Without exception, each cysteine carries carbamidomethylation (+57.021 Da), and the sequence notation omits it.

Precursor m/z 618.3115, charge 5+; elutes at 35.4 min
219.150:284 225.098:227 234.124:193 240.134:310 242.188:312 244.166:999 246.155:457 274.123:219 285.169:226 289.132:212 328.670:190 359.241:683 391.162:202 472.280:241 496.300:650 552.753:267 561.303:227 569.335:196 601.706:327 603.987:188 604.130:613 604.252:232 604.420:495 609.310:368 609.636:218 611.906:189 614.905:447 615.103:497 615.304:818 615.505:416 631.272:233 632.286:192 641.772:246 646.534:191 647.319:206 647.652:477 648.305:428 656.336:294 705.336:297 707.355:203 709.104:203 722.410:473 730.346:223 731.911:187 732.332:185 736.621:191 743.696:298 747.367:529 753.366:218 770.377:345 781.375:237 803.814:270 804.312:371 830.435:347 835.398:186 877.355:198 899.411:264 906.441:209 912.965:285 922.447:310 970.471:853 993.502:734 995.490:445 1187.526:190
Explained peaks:
| m/z | ion |
|---|---|
| 240.134 | b2-18 |
| 246.155 | y2 |
| 328.670 | y5^2 |
| 359.241 | y3 |
| 391.162 | ENF internal |
| 496.300 | y4 |
| 614.905 | precursor-17^5 |
| 615.103 | precursor-17^5 iso1 |
| 615.304 | precursor-17^5 iso2 |
| 615.505 | precursor-17^5 iso3 |
| 631.272 | b5-17 |
| 647.319 | y17^3 |
| 648.305 | b5 |
| 656.336 | y5 |
| 730.346 | b6-17 |
| 747.367 | b6 |
| 770.377 | y6 |
| 899.411 | y7 |
| 912.965 | y16^2 |
| 970.471 | y8 |
| 993.502 | b17-17^2 |
Best match: KENFEVLCKDGTRKPVTDAENCHLAR [very likely, 90%]
Calculated monoisotopic mass: 3086.5026 Da
Organism: Bos taurus
Precursor neutral mass: 3086.521 Da
Order not fixed by the main ion series: K1-E5, L7-K9, G11-D18, A25-R26

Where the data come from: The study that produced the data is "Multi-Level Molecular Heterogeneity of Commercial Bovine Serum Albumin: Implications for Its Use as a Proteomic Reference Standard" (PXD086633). The sample comes from Bos taurus. Sample details: material: commercial serum albumin preparation; commercial source: VWR; extract: reduced, carbamidomethylated, trypsin digest. The enzyme used for digestion was trypsin. Acquisition details: instrument Q Exactive, fragmentation HCD.